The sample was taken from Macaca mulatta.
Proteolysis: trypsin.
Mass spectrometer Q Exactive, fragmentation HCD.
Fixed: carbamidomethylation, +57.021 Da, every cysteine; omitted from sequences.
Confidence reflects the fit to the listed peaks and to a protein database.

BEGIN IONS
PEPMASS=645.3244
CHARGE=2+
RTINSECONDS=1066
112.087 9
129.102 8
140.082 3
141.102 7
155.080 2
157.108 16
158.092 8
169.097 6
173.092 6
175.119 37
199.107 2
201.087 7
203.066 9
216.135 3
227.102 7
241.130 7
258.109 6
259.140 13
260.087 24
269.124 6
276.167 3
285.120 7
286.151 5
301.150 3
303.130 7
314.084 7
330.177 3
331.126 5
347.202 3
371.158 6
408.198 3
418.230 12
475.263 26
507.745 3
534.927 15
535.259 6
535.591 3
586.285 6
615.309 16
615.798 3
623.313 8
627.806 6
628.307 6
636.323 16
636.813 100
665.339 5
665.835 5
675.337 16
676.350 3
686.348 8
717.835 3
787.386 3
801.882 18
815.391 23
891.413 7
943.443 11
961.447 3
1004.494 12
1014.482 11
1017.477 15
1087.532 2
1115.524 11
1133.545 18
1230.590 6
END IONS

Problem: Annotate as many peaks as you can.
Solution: [(175.119, "y1 +R"), (276.167, "y2 +T"), (347.202, "y3 +A"), (475.263, "y4 +Q"), (675.337, "y6 +AE"), (891.413, "y8 +SE"), (1004.494, "y9 +L"), (1133.545, "y10 +E"), (286.151, "b2 +RE"), (615.309, "b5 +LSE"), (686.348, "b6 +A"), (815.391, "b7 +E"), (408.198, "b7^2"), (943.443, "b8 +Q"), (1014.482, "b9 +A"), (507.745, "b9^2"), (1115.524, "b10 +T"), (157.108, "y1-H2O"), (158.092, "y1-NH3"), (259.140, "y2-NH3"), (330.177, "y3-NH3"), (586.285, "y5-H2O"), (269.124, "b2-NH3"), (1087.532, "a10"), (636.323, "parent-H2O^2"), (636.813, "parent-NH3^2"), (155.080, "AT-H2O internal"), (173.092, "AT internal"), (201.087, "EA internal"), (258.109, "EQ internal"), (301.150, "QAT internal"), (112.087, "immonium R-NH3")]

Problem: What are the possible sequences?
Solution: RELSEAEQATR - very strong

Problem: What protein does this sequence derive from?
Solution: Complement C3 (C3, H9EXI6), residues 429 to 439 (other genes whose proteins hold it: 1).